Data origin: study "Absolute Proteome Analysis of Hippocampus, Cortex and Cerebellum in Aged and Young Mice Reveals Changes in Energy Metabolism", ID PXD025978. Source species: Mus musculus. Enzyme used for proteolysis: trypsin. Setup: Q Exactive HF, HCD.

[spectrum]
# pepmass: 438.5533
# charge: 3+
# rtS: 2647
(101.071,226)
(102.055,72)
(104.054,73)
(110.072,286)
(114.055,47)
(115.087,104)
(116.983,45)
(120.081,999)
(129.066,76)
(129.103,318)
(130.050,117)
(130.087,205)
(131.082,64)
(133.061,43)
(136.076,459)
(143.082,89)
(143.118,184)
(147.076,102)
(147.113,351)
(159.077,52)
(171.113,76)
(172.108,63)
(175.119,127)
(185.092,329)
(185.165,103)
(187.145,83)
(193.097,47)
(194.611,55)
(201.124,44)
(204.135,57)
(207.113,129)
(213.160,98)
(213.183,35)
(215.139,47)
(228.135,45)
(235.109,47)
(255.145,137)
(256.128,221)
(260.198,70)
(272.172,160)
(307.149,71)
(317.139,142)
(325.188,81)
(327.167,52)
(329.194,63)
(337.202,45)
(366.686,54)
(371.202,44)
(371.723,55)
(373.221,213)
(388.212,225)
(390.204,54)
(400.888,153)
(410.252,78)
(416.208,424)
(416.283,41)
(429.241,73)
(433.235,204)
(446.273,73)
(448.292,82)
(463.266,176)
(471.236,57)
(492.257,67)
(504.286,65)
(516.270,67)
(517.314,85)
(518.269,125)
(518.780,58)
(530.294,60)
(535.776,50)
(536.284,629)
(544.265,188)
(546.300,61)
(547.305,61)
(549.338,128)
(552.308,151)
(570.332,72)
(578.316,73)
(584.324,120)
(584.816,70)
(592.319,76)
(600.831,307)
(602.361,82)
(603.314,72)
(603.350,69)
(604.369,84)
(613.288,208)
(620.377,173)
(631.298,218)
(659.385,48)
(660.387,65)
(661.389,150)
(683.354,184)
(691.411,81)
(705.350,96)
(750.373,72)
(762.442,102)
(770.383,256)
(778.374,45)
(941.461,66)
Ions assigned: 175.119 -> y1 +R | 272.172 -> y2 +P | 373.221 -> y3 +T | 536.284 -> y4 +Y | 683.354 -> y5 +F | 770.383 -> y6 +S | 317.139 -> b3 +RCG | 416.208 -> b4 +V | 544.265 -> b5 +Q | 631.298 -> b6 +S | 778.374 -> b7 +F | 255.145 -> y2-NH3 | 518.269 -> y4-H2O | 613.288 -> b6-H2O | 307.149 -> b6-H2O²⁺ | 388.212 -> a4 | 516.270 -> a5 | 750.373 -> a7 | 101.071 -> Imm-Q | 120.081 -> Imm-F | 136.076 -> Imm-Y
Top hit: RCGVQSFYTPR (confidence 99%)
Chemical formula: C57H88N18O16S; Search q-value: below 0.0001; Protein's organism: Mus musculus; Order not fixed by the main ion series: R1-G3